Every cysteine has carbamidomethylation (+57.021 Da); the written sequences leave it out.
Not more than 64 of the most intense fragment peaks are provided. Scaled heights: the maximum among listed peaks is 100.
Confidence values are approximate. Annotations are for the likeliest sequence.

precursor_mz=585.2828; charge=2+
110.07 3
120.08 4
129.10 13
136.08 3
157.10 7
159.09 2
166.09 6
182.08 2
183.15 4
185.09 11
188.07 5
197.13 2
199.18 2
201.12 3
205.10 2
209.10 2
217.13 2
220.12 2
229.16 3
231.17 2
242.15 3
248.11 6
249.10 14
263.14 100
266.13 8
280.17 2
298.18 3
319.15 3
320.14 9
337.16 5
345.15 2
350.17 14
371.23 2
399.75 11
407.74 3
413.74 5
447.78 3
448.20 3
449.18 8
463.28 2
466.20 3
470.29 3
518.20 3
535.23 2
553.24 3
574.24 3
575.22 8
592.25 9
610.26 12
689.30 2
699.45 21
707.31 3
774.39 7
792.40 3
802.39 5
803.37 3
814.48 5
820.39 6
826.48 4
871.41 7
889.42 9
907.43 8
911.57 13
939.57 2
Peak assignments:
166.09,y1 +F
263.14,y2 +P
350.17,y3 +S
266.13,b2 +QH
337.16,b3 +A
466.20,b4 +E
553.24,b5 +S
610.26,b6 +G
707.31,b7 +P
820.39,b8 +I
907.43,b9 +S
248.11,b2-H2O
249.10,b2-NH3
319.15,b3-H2O
320.14,b3-NH3
448.20,b4-H2O
449.18,b4-NH3
535.23,b5-H2O
592.25,b6-H2O
689.30,b7-H2O
345.15,b7-H2O^2
802.39,b8-H2O
803.37,b8-NH3
889.42,b9-H2O
792.40,a8
157.10,int. SP-CO
185.09,int. SP
201.12,int. IS
209.10,int. HA
280.17,int. PIS-H2O
298.18,int. PIS
110.07,imm H
120.08,imm F
Putative peptide: QHAESGPISPF (almost certain)
Modified residues: none
Cleavages seen: 9 of 10
Protein: CUB_2 domain-containing protein (CELE_F54E2.1, Q9TXK1)
Position in protein: 78-88
Precursor neutral mass: 1168.551 Da
Termini: one end was not made by the enzyme
Order not fixed by the main ion series: Q1-H2

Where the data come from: Source species: Caenorhabditis elegans. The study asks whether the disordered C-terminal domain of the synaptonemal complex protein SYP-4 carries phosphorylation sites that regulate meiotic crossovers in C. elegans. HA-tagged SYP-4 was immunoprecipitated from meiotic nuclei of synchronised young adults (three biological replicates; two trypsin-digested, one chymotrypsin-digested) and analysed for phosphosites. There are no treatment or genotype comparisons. Conditions of this sample: strain: syp-4::ha(ie29); gfp::cosa-1(meIs8); genotype: HA-tagged SYP-4, GFP-tagged COSA-1; material: meiotic nuclei from germline; time: young adult (48 hours after L1); medium: peptone-enriched nematode growth medium with E. coli OP50; treatment: bait: anti-HA antibody (SYP-4::HA); extract: anti-HA immunoprecipitation, in-gel digestion. Protease: chymotrypsin.